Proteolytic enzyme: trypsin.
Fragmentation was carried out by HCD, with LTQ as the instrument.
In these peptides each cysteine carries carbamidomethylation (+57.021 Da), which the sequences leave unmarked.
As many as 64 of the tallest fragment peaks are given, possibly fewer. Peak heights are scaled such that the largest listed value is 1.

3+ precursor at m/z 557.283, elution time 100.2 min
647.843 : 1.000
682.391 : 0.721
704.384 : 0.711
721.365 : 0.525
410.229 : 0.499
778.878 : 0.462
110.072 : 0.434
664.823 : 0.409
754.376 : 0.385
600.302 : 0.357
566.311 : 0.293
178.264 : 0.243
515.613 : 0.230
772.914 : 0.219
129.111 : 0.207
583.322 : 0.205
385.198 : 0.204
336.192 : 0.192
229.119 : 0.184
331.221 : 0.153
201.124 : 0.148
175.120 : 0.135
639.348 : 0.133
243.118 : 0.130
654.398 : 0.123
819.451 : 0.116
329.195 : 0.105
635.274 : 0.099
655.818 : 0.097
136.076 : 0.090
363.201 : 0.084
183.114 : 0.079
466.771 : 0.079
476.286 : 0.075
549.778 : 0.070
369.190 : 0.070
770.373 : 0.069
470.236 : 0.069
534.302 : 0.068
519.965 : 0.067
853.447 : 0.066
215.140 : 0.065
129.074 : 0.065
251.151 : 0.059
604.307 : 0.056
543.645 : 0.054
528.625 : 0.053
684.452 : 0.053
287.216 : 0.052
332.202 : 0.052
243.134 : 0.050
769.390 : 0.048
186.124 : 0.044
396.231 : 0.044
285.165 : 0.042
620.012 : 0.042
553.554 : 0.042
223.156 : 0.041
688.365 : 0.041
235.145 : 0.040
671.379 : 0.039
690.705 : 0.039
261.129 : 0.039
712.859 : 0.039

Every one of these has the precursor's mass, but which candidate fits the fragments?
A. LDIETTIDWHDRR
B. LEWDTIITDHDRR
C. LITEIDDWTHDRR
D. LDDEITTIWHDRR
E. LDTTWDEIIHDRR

A, LDIETTIDWHDRR. Matched b and y ions stand at 10 for A, 4 for B, 3 for C, 7 for D and 5 for E.

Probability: 99%
Marked peaks:
- y1+, 175.12
- y2+, 331.22
- y5+, 769.39
- y5++, 385.20
- y8++, 549.78
- y9++, 600.30
- y10++, 664.82
- y11++, 721.37
- y12++, 778.88
- b2+, 229.12
- y10-H2O++, 655.82
- y11-NH3++, 712.86
- y12-NH3++, 770.37
- a2+, 201.12
- imm. H, 110.07